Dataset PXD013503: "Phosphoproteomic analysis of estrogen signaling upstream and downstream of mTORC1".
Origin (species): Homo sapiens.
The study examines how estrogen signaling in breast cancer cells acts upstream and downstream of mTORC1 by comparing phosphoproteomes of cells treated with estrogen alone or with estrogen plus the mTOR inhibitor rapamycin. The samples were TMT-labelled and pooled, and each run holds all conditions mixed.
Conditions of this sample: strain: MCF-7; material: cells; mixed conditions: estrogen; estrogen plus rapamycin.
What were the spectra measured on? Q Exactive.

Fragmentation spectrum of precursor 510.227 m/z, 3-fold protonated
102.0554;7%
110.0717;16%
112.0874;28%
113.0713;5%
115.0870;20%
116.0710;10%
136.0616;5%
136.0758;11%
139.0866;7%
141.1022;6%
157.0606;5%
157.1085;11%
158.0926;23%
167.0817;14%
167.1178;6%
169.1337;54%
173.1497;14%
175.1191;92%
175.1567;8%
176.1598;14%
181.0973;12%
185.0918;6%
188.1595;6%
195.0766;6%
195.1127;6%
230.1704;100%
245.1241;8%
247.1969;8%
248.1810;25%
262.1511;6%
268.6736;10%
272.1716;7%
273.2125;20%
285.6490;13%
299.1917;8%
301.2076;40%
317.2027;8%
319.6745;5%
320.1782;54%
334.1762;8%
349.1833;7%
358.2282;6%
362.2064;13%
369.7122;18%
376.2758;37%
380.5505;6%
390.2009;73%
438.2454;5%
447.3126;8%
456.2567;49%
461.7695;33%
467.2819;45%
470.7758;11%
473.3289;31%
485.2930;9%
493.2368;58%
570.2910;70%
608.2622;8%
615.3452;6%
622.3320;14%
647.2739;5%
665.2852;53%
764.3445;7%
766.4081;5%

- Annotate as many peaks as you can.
  175.12 (y1 +R), 262.15 (y2 +S), 349.18 (y3 +S), 493.24 (y5 +GS), 608.26 (y6 +D), 665.29 (y7 +G), 390.20 (b1 +[TMT6plex]-C[Carbamidomethyl]), 157.11 (y1-H2O), 158.09 (y1-NH3), 245.12 (y2-NH3), 647.27 (y7-H2O), 570.29 (b3-H3PO4), 766.41 (b5-H3PO4), 362.21 (a1), 112.09 (immonium R-NH3), 230.17 (whole tag)

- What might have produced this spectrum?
  [TMT6plex]-C[Carbamidomethyl]PT[Phospho]PVGDGSSSR
Reliability: 99%